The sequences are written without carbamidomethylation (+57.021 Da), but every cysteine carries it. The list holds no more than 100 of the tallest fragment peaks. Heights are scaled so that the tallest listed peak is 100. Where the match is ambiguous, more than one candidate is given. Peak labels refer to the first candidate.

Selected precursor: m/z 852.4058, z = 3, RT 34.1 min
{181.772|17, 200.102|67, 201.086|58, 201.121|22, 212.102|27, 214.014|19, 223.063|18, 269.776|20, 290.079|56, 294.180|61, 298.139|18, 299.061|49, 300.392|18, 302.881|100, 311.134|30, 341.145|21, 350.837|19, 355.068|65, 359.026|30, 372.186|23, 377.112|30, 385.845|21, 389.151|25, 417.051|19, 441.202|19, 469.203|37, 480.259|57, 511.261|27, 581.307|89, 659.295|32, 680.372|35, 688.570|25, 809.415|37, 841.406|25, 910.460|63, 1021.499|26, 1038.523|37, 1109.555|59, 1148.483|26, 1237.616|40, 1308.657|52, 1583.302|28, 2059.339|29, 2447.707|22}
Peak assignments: {"y(2)": 294.180, "y(3)": 480.259, "y(4)": 581.307, "y(5)": 680.372, "y(6)": 809.415, "y(7)": 910.460, "y(8)": 1038.523, "y(9)": 1109.555, "y(10)": 1237.616, "y(11)": 1308.657, "b(2)": 201.086, "b(8)": 659.295, "b(12)": 1148.483, "y(8)-NH3": 1021.499, "b(4)-H2O": 311.134, "b(6)-H2O": 469.203, "b(10)-H2O": 841.406, "internal AQ": 200.102, "internal LS": 201.121, "internal CE": 290.079, "internal SCE": 377.112}
Possible identities:
1) AEAGASATLSCEVAQAQTEVTWFK (firm)
Elemental formula: C110H171N29O39S
Theoretical neutral mass: 2554.2010 Da
Explained intensity: 59%
Bonds covered: 13 of 23
From protein: Obscurin (Obscn, A2AAJ9)
Species: Mus musculus
Observed mass: 2554.196 Da
Residues the ladder does not order: A1-E2, A3-T8, L9-E12, F23-K24

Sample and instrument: This sample is of Mus musculus origin. Conditions of this sample: genotype: wild type; treatment: anti-MCCA antibody pull-down. For digestion, trypsin was used. Instrument: Q Exactive, HCD.